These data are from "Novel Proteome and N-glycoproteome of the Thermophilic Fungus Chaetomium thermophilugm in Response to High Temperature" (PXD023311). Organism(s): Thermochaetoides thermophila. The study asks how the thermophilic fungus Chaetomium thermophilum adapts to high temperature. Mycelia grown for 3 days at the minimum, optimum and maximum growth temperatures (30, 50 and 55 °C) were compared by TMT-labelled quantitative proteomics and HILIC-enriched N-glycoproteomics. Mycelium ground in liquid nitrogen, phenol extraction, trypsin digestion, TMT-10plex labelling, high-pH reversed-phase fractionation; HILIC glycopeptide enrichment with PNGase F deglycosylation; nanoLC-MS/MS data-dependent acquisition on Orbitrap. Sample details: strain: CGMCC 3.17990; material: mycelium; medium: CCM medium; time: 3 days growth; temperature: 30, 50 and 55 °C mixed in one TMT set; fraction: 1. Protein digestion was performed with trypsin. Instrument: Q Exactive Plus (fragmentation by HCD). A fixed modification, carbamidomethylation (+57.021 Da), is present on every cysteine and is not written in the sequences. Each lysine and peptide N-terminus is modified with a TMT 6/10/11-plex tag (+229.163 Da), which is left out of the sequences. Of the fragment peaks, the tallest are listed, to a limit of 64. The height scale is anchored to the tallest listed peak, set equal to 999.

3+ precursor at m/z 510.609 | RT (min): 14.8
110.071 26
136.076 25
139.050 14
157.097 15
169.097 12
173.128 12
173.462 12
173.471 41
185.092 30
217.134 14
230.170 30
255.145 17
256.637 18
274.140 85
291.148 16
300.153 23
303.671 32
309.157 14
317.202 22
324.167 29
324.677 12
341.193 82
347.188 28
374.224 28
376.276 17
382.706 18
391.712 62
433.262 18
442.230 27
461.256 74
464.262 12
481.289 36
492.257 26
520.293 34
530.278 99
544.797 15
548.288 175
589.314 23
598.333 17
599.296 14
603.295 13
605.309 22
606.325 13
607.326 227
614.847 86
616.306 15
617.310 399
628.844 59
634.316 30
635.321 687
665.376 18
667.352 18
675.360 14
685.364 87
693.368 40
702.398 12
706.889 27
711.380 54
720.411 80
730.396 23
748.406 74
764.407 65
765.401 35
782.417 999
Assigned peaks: internal-PS-28 (157.097), internal-PA (169.097), internal-PS (185.092), whole tag (230.170), y3 (274.140), b1 (317.202), internal-PSR (341.193), b2 (374.224), y8-18^2 (382.706), y8^2 (391.712), a3 (433.262), y5 (442.230), b3 (461.256), a4 (520.293), b4-18 (530.278), b9^2 (544.797), b4 (548.288), y6 (598.333), a5 (607.326), b5-18 (617.310), b11^2 (628.844), b5 (635.321), y7-18 (667.352), y7 (685.364), a6 (720.411), b6-18 (730.396), b6 (748.406), y8-18 (764.407), y8 (782.417)
ID: SGSSSIPSRPAPSA - 0.99
Modifications: only the fixed ones
Share of listed intensity explained: 81%
Bonds covered: 10 of 13
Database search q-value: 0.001
Protein match: UDP-galactopyranose mutase-like protein (CTHT_0002740, G0RZF1)
Protein positions: 502-515
Residues whose order the peaks leave open: P10-A11, P12-A14